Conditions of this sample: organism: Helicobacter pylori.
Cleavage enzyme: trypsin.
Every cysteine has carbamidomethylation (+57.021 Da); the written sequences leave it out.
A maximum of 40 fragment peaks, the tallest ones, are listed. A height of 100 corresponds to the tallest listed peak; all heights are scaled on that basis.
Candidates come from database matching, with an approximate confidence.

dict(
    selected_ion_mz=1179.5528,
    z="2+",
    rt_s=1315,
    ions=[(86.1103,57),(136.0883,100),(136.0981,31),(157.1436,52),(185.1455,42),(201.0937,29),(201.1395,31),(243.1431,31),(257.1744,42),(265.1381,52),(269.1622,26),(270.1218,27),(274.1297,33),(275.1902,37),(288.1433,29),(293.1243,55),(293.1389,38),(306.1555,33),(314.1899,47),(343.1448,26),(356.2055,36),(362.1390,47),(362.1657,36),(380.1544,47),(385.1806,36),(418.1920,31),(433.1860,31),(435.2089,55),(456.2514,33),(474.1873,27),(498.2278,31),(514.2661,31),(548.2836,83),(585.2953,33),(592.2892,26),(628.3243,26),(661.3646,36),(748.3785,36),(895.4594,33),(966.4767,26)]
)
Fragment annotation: y3 at 435.2089 | y4 at 548.2836 | y5 at 661.3646 | y6 at 748.3785 | y7 at 895.4594 | y8 at 966.4767 | y3-NH3 at 418.1920
What it could be:
#1 AIYESASDIEALEAFSLLCQK | 0.45
#2 AIYESASDLEALEAFSLLCQK | 0.45
I/L variants: identical fragment masses.
Observed mass: 2357.091 Da